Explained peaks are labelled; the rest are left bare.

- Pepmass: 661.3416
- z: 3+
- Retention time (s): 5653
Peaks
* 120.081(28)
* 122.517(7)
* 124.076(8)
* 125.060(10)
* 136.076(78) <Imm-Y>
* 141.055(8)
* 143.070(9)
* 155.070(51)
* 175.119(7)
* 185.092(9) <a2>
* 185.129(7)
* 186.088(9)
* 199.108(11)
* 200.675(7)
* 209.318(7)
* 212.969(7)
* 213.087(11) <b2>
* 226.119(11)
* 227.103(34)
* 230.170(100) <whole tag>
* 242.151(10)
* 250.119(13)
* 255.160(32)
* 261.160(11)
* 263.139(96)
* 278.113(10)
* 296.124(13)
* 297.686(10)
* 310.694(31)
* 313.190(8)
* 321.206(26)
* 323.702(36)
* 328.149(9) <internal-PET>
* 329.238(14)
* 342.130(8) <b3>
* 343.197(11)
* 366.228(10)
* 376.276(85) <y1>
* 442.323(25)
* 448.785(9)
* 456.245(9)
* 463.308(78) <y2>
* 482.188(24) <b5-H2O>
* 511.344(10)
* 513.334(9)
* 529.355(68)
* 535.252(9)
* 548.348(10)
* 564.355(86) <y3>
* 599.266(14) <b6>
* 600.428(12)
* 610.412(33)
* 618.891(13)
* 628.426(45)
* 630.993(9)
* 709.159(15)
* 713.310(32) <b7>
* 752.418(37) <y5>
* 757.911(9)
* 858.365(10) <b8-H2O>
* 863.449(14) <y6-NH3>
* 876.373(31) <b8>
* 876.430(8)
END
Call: DPETGVNYLIQGMTSK[TMT6plex]
Est. probability: 99%
Alternatives: none found
Modifications: a TMT 6/10/11-plex tag on K16 | Chemical formula: C83[13C]4H141N20[15N]O29S | Calculated mass: 1981.0029 Da | Precursor mass error: +0.0 ppm | Explained intensity: 43% | Cleavages seen: 9 of 15 | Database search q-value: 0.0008 | Source protein: Peroxisomal coenzyme A diphosphatase NUDT7 (Nudt7, Q99P30) | Residues: 179-194 | Organism: Mus musculus

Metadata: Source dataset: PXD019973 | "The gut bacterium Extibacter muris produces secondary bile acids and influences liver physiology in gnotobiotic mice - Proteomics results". Source organism: Mus musculus. Experimental condition: material: liver. The protease here was trypsin. Spectrometer: Q Exactive HF.